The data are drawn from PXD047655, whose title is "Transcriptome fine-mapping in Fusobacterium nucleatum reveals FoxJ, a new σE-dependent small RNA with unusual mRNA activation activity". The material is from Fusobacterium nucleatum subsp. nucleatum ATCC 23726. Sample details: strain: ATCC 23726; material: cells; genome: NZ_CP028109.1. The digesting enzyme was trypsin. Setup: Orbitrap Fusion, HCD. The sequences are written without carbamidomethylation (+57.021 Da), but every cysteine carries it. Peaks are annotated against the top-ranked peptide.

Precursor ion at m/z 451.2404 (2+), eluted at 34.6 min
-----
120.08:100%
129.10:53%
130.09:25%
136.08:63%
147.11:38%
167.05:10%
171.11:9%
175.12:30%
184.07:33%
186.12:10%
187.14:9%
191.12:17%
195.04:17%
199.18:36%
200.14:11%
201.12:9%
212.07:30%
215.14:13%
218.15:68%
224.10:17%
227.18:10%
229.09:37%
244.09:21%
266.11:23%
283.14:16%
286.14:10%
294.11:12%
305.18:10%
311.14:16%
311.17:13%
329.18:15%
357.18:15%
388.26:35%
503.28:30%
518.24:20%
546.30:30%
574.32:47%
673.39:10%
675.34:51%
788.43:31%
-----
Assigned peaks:
| m/z | ion |
|---|---|
| 147.11 | y1 +K |
| 218.15 | y2 +A |
| 388.26 | y4 +GI |
| 503.28 | y5 +N[+0.9840] |
| 574.32 | y6 +A |
| 673.39 | y7 +V |
| 229.09 | b2 +NN |
| 129.10 | y1-H2O |
| 130.09 | y1-NH3 |
| 200.14 | y2-H2O |
| 201.12 | y2-NH3 |
| 212.07 | b2-NH3 |
| 311.14 | b3-NH3 |
| 244.09 | internal AN[+0.9840]G |
| 286.14 | internal VAN[+0.9840] |
| 357.18 | internal AN[+0.9840]GI |
First choice: NNVAN[+0.9840]GIAK - very strong, 99%
PTMs: deamidation on N5
Elemental formula: C37H64N12O14
Monoisotopic mass: 900.4665 Da
Error: -0.3 ppm
Matched intensity: 43%
Backbone bonds with an ion: 6 of 8
Protein: MORN repeat protein (HMPREF0397_1518, D5RE83)
Residues: 140-148
Species: Fusobacterium nucleatum
Stretches of unproven order: G6-I7